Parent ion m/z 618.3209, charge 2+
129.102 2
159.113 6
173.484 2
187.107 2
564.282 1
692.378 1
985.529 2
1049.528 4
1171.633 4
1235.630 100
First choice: SVEDIKAKM[Oxidation]QA
P(correct): 0.90
PTMs: oxidation on M9; Monoisotopic mass: 1234.6227 Da; Matched intensity: 94%; Backbone bonds with an ion: 3 of 10; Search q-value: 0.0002; Protein: Nucleophosmin (NPM1, P06748); Observed mass: 1234.627 Da; Order taken from the database: S1-V2, E3-I5, A7-A11
Ion assignments: 564.282 = y5 | 692.378 = y6 | 1049.528 = y9 | 187.107 = b2 | 985.529 = y9-CH4SO | 159.113 = a2 | 1235.630 = precursor

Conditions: This sample is of Homo sapiens origin. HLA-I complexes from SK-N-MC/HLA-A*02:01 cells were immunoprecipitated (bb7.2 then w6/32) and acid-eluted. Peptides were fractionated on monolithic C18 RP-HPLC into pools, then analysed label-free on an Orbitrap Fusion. The sample: run type: fraction series; strain: SK-N-MC expressing HLA-A*02:01; material: cells; health: Ewing sarcoma; treatment: untreated; extract: HLA class I peptides (bb7.2 immunoprecipitation); fraction: 4. The peptides were measured without protease digestion. Instrument: Orbitrap Fusion.